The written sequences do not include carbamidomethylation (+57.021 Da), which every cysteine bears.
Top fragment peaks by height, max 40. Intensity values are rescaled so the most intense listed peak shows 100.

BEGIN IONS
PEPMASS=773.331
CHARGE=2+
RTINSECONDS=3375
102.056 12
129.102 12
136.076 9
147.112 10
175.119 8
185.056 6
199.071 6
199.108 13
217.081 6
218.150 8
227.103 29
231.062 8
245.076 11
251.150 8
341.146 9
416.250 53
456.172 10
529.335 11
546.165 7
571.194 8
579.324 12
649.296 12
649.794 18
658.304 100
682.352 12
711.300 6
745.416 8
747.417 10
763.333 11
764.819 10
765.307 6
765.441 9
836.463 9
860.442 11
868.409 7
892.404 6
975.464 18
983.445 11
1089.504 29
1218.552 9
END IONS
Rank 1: DDPENDN(deam)SELPTAK
Match confidence: very high
Close rivals: none found
PTMs: deamidation on N7; Matched intensity: 73%; From protein: Ubiquitin carboxyl-terminal hydrolase 7 (USP7, Q93009); Organism: Homo sapiens; Measured neutral mass: 1544.647 Da; Stretches of unproven order: S8-E9, P11-T12
Peak annotations: 102.056 is imm. E; 129.102 is y1-H2O; 147.112 is y1; 199.071 is internal SE-H2O; 199.108 is internal PT; 217.081 is internal SE; 218.150 is y2; 227.103 is internal PE; 231.062 is b2; 341.146 is internal PEN; 416.250 is y4; 456.172 is internal DPEN; 529.335 is y5; 571.194 is b5; 649.296 is y12-H2O++; 649.794 is y12-NH3++; 658.304 is y12++; 745.416 is y7; 764.819 is parent-NH3++; 860.442 is y8; 975.464 is y9; 1089.504 is y10; 1218.552 is y11

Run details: Organism(s): Homo sapiens. Sample details: material: prostate tissue, FFPE radical prostatectomy; extract: whole cell protein extract, FASP digest; method: super-SILAC spike-in, SAX fractionation, Q Exactive. The proteins had been digested by trypsin. Precursors were fragmented using HCD.